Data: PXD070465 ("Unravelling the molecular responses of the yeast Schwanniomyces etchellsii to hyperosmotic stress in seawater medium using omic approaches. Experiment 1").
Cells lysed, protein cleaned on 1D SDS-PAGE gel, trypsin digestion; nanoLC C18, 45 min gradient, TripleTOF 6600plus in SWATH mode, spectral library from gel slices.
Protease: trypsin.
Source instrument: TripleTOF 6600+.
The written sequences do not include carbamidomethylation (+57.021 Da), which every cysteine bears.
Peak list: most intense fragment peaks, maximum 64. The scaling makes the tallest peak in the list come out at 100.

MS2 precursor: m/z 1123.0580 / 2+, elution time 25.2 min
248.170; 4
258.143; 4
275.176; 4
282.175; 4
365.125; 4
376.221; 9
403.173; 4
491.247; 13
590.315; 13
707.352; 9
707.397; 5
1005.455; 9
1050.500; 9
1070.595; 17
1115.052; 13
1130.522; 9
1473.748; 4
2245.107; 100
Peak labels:
376.22,y3 +QTK
491.25,y4 +D
590.32,y5 +V
1070.60,y10
1050.50,y19-NH3^2
2245.11,precursor
365.13,internal CFG
Shortlist:
* KIWCFGPDGNGPNLVVDQTK	60%